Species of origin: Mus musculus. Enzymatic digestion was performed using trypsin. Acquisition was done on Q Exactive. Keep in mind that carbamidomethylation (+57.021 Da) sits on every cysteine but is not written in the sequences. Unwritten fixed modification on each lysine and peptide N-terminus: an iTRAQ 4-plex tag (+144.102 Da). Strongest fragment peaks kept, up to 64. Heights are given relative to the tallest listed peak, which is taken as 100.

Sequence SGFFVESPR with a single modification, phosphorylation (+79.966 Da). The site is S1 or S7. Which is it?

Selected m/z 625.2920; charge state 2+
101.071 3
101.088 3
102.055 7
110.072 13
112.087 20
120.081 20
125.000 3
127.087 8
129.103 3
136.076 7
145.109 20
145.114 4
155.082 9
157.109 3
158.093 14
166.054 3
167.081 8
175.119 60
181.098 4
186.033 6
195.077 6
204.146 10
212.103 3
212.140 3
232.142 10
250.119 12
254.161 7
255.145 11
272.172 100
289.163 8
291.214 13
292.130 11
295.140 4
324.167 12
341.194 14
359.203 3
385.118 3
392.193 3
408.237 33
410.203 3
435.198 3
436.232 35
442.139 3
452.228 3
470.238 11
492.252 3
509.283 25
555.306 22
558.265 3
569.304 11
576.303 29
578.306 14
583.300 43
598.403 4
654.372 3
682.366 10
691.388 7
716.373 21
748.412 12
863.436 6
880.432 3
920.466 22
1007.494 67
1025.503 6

Localization to S7 is in line with b1+ at 232.142, b3+ at 436.232 and b4+ at 583.300; localization to S1 is not. The modification resides on S7; written in full, SGFFVES(ph)PR.

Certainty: 0.99
Explained peaks:
102.055	immonium E
112.087	immonium R-NH3
120.081	immonium F
145.109	whole tag
157.109	y1-H2O+
158.093	y1-NH3+
175.119	y1+
204.146	a1+
232.142	b1+
254.161	y2-H2O+
255.145	y2-NH3+
272.172	y2+
289.163	b2+
341.194	y3-H3PO4+
408.237	a3+
436.232	b3+
470.238	y4-H3PO4+
555.306	a4+
569.304	y5-H3PO4+
576.303	precursor-H3PO4++
583.300	b4+
654.372	a5+
682.366	b5+
716.373	y6-H3PO4+
863.436	y7-H3PO4+
880.432	b7-H3PO4+
920.466	y8-H3PO4+